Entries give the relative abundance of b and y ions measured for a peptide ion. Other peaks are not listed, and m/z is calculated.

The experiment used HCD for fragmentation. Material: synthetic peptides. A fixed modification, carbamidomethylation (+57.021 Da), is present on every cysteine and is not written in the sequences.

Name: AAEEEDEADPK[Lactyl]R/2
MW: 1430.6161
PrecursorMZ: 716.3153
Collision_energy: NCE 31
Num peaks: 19
143.081 360 b2
175.119 999 y1
272.124 169 b3
375.235 13 y2
394.201 10 y6^2
401.167 90 b4
472.288 821 y3
530.209 48 b5
587.315 298 y4
645.236 11 b6
645.278 10 y10^2
658.352 330 y5
680.797 6 y11^2
774.279 10 b7
787.394 220 y6
902.421 269 y7
1031.464 144 y8
1160.507 106 y9
1289.549 58 y10

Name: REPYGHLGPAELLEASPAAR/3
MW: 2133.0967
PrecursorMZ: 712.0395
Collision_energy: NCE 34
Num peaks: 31
175.119 296 y1
286.151 90 b2
370.677 605 b6^2
414.246 176 y4
427.219 98 b7^2
455.730 383 b8^2
501.278 250 y5
504.257 75 b9^2
539.775 264 b10^2
546.267 60 b4
572.315 501 y6
603.289 344 b5
604.296 999 b11^2
612.833 32 y12^2
660.838 473 b12^2
701.358 794 y7
717.380 99 b13^2
740.347 468 b6
781.902 70 b14^2
814.442 744 y8
817.420 32 b15^2
853.432 310 b7
910.453 389 b8
927.526 371 y9
1056.568 422 y10
1127.605 125 y11
1207.585 106 b11
1224.658 247 y12
1281.680 351 y13
1320.670 69 b12
1394.764 60 y14

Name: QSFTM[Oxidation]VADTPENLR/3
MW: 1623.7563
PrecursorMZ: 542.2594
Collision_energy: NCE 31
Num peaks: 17
175.119 999 y1
216.098 53 b2
314.674 559 y5^2
363.166 90 b3
365.198 55 y6^2
402.246 261 y3
458.230 285 y8^2
464.214 74 b4
531.289 99 y4
611.249 192 b5
628.341 767 y5
710.318 100 b6
729.389 423 y6
844.416 317 y7
915.453 90 y8
997.430 25 b9
1014.521 25 y9

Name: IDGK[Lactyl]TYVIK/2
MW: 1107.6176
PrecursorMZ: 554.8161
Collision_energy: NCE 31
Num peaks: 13
147.113 719 y1
229.118 999 b2
260.197 235 y2
294.155 53 b5^2
359.265 106 y3
486.256 6 b4
522.329 116 y4
623.376 151 y5
750.367 10 b6
823.492 80 y6
849.435 5 b7
880.514 547 y7
995.541 910 y8

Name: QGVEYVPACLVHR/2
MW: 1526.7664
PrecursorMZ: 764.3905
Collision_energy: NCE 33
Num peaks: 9
175.119 523 y1
186.087 210 b2
285.156 271 b3
414.198 91 b4
755.398 82 y6
852.451 999 y7
951.519 211 y8
1114.583 184 y9
1243.625 87 y10

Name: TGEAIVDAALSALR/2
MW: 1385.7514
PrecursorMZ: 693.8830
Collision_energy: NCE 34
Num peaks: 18
159.076 213 b2
175.119 124 y1
288.119 330 b3
288.203 20 y2
359.156 473 b4
359.240 46 y3
446.272 76 y4
472.240 86 b5
559.356 76 y5
571.309 16 b6
630.393 146 y6
701.430 370 y7
816.457 571 y8
828.410 14 b9
915.526 999 y9
1028.610 347 y10
1099.647 160 y11
1228.690 17 y12

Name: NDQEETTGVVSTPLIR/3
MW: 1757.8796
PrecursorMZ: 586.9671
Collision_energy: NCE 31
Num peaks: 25
175.119 520 y1
230.077 116 b2
249.674 143 y4^2
288.203 89 y2
300.197 80 y5^2
358.136 93 b3
393.248 13 y7^2
401.287 52 y3
471.293 11 y9^2
487.178 39 b4
498.340 719 y4
521.816 12 y10^2
599.388 249 y5
616.221 51 b5
686.420 999 y6
717.269 26 b6
765.412 17 y14^2
785.488 511 y7
822.926 4 y15^2
875.338 143 b8
884.556 23 y8
941.578 52 y9
974.406 85 b9
1042.625 8 y10
1272.716 14 y12

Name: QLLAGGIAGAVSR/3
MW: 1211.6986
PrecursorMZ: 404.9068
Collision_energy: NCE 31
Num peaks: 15
175.119 260 y1
242.150 210 b2
262.151 274 y2
280.661 10 y6^2
355.234 69 b3
361.219 299 y3
432.257 359 y4
483.293 57 b5
489.278 999 y5
560.315 292 y6
653.398 128 b7
724.435 71 b8
787.442 9 y9
852.494 16 b10
858.479 16 y10

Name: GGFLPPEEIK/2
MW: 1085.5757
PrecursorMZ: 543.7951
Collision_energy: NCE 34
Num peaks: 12
147.113 68 y1
260.197 48 y2
262.119 377 b3
356.697 99 y6^2
375.203 17 b4
389.239 17 y3
413.239 15 y7^2
472.255 16 b5
518.282 19 y4
615.335 142 y5
712.388 999 y6
825.472 47 y7

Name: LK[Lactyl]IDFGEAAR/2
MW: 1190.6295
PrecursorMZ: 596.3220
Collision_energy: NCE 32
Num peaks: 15
175.119 199 y1
246.156 19 y2
314.207 689 b2
317.193 111 y3
427.292 68 b3
439.722 4 y8^2
446.236 22 y4
503.257 143 y5
539.780 31 y9^2
650.326 440 y6
689.387 2 b5
765.353 586 y7
878.437 999 y8
1017.525 2 b9
1078.553 72 y9

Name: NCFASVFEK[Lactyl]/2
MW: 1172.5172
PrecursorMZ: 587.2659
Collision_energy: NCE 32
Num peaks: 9
341.176 12 y5^2
348.177 286 y2
450.229 33 y7^2
495.245 661 y3
530.244 31 y8^2
594.313 184 y4
681.345 493 y5
752.383 999 y6
899.451 895 y7

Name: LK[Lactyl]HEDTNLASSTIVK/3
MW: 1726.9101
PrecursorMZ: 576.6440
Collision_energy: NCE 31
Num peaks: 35
147.113 233 y1
246.181 283 y2
274.176 66 y5^2
290.658 18 b4^2
314.207 70 b2
317.692 27 y6^2
348.172 75 b5^2
353.211 30 y7^2
359.265 91 y3
398.695 45 b6^2
409.753 6 y8^2
451.266 90 b3
455.717 261 b7^2
460.313 71 y4
512.259 132 b8^2
517.298 2 y10^2
547.345 177 y5
547.777 22 b9^2
580.309 66 b4
591.293 7 b10^2
634.377 999 y6
685.333 7 b12^2
695.336 89 b5
705.414 834 y7
707.862 3 y13^2
796.384 155 b6
807.920 1 y14^2
818.498 112 y8
910.427 517 b7
932.541 12 y9
1023.511 31 b8
1033.589 3 y10
1094.548 10 b9
1148.616 2 y11
1268.612 3 b11

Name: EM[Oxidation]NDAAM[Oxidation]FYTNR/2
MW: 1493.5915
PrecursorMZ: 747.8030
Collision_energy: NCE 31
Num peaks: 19
175.119 371 y1
277.085 377 b2
289.162 337 y2
390.210 993 y3
391.128 43 b3
424.192 22 y6^2
506.155 81 b4
553.273 695 y4
577.192 35 b5
609.764 4 y10^2
648.229 40 b6
700.341 999 y5
795.265 21 b7
847.377 682 y6
918.414 693 y7
942.333 9 b8
989.451 386 y8
1104.478 188 y9
1218.521 411 y10